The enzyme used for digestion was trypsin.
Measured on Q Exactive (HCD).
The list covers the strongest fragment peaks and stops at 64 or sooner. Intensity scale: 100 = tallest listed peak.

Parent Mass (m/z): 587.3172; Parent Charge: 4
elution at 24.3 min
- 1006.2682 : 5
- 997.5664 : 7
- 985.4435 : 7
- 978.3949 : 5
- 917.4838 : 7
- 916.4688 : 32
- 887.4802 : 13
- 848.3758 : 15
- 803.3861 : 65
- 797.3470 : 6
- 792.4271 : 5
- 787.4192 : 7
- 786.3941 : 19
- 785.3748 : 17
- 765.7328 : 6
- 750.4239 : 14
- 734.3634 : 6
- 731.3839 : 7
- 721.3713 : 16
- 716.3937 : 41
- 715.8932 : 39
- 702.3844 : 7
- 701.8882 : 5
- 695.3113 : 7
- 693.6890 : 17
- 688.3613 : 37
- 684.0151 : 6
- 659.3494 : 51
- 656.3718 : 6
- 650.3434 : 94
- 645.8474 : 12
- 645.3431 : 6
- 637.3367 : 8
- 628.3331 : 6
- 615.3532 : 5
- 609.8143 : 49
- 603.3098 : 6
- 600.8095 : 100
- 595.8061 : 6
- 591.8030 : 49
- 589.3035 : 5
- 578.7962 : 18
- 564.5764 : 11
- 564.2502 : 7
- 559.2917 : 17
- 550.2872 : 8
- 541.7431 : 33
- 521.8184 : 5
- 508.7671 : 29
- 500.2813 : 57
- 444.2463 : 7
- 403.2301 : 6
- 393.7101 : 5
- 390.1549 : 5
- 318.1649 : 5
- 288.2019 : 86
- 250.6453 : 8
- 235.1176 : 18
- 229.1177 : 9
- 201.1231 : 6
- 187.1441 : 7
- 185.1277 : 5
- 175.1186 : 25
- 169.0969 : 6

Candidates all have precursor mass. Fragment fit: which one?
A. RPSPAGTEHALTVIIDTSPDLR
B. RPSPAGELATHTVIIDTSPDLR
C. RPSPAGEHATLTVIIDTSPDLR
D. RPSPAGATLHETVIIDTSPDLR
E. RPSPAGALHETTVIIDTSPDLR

The peptide is RPSPAGALHETTVIIDTSPDLR (E).

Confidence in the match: 0.99
Ion assignments: 175.1186 y1, 288.2019 y2, 403.2301 y3, 500.2813 y4, 250.6453 y4^2+, 688.3613 y6, 803.3861 y7, 916.4688 y8, 637.3367 b7, 750.4239 b8, 887.4802 b9, 444.2463 b9^2+, 508.7671 b10^2+, 559.2917 b11^2+, 609.8143 b12^2+, 659.3494 b13^2+, 715.8932 b14^2+, 785.3748 y7-H2O, 721.3713 y13-H2O^2+, 550.2872 b11-H2O^2+, 600.8095 b12-H2O^2+, 650.3434 b13-H2O^2+, 169.0969 internal-PA, 185.1277 internal-AL, 201.1231 internal-TV, 229.1177 internal-ID, 716.3937 b14^2+ 13C